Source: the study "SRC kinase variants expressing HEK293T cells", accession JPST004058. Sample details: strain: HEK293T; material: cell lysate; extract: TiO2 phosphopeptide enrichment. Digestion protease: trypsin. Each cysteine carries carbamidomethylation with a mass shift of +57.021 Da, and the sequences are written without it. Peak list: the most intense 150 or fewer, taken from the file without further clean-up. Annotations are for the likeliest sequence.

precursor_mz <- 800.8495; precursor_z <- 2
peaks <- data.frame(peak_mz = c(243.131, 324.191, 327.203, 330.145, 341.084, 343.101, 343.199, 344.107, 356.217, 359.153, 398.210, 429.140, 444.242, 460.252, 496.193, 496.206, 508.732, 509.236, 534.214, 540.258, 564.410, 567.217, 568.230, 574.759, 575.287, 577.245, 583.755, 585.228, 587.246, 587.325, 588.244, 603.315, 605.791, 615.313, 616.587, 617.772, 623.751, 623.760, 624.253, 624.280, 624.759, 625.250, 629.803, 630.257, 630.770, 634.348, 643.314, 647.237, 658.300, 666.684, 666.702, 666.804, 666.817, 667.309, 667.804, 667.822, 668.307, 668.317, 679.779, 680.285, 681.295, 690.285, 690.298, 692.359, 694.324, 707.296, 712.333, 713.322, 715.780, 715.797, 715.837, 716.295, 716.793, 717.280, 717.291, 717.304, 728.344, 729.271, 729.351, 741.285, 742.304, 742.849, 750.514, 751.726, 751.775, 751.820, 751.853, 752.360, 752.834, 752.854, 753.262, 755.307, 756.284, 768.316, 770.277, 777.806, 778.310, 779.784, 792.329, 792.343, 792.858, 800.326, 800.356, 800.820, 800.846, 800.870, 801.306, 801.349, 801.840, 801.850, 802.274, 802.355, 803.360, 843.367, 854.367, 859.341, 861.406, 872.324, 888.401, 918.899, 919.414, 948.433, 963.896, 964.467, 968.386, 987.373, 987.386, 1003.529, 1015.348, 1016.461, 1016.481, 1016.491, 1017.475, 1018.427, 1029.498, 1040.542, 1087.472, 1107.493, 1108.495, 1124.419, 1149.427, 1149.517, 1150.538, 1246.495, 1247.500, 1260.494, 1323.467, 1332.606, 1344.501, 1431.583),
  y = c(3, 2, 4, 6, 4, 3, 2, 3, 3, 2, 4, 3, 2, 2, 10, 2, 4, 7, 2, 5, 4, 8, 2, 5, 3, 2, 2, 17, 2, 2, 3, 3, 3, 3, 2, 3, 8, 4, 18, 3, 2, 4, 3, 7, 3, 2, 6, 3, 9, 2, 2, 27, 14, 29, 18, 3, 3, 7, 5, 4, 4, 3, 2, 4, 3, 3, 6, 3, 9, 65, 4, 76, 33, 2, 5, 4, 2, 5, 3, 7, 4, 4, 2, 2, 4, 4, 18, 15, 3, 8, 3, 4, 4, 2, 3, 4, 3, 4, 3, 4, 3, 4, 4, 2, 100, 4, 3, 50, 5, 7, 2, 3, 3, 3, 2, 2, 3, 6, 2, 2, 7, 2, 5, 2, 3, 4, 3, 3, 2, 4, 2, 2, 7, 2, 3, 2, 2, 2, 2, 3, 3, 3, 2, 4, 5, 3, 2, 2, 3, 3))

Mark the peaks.
398.21 y4-98, 496.19 y4, 567.22 y5, 574.76 y11-98^2+, 615.31 b6, 623.75 y11^2+, 643.31 y7-98, 666.80 y13-98^2+, 667.31 y13-98^2+ isotope, 712.33 b7-17, 715.80 y13^2+, 716.30 y13^2+ isotope, 716.79 y13^2+ 2nd isotope, 717.29 y13^2+ 3rd isotope, 729.35 b7, 741.29 y7, 751.85 p-98^2+, 752.36 p-98^2+ isotope, 792.33 p-17^2+, 800.85 p^2+, 801.35 p^2+ isotope, 801.85 p^2+ 2nd isotope, 802.36 p^2+ 3rd isotope, 843.37 b8-17, 872.32 y8, 888.40 y9-98, 1016.46 b10-18, 1087.47 b11-18, 1149.43 y10, 1246.50 y11, 1247.50 y11 isotope, 1332.61 y13-98

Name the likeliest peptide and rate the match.
GLPSPYNMSSAPGS[Phospho]R - confident, 98%

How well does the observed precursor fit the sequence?
Theoretical m/z 800.8449; mass error +5.7 ppm.

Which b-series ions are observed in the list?
b6 and b7.